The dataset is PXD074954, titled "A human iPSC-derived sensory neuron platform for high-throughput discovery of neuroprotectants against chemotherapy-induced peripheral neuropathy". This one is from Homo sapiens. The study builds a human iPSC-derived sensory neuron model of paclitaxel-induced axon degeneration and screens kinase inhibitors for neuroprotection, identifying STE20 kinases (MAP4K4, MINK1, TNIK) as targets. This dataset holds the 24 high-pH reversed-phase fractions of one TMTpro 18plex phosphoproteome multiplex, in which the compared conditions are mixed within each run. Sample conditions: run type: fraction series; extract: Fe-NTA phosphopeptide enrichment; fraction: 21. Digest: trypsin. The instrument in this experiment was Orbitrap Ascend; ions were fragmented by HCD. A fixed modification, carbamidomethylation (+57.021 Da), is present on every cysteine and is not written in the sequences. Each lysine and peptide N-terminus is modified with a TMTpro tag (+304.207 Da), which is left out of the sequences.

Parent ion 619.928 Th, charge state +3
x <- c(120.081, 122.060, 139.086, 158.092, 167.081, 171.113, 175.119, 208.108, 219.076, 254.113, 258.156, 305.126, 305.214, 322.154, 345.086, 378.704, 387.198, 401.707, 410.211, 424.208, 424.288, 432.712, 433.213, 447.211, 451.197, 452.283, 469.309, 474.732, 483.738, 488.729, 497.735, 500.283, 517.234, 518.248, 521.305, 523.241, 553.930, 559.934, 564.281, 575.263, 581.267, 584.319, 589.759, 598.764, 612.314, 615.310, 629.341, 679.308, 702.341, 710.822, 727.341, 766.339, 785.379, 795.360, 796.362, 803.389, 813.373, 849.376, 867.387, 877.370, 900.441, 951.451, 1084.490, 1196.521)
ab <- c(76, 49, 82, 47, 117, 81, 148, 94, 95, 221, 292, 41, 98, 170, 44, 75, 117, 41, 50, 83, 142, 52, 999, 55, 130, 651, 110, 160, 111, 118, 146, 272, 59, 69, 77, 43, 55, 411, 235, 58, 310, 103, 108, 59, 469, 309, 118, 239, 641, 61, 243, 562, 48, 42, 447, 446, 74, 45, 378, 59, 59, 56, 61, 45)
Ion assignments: 175.119 = y1, 322.154 = y2, 451.197 = y3, 564.281 = y4, 679.308 = y5, 766.339 = y6, 867.387 = y7, 452.283 = b1, 612.314 = b2, 727.341 = b3, 158.092 = y1-NH3, 258.156 = y2-CH4SO, 305.126 = y2-NH3, 387.198 = y3-CH4SO, 500.283 = y4-CH4SO, 615.310 = y5-CH4SO, 702.341 = y6-CH4SO, 803.389 = y7-CH4SO, 849.376 = y7-H2O, 900.441 = y8-CH4SO, 517.234 = y9-H3PO4^2, 796.362 = b4-H3PO4, 1196.521 = b8-H3PO4, 424.288 = a1, 584.319 = a2, 120.081 = imm. F, 305.214 = tag ion
Proposed peptide: FCDS(ph)PTSDLEM(ox)R
Confidence: 99%
PTMs: phosphorylation on S4 and oxidation on M11
Monoisotopic mass: 1856.7647 Da
Cleavages seen: 10 of 11
Measured neutral mass: 1856.762 Da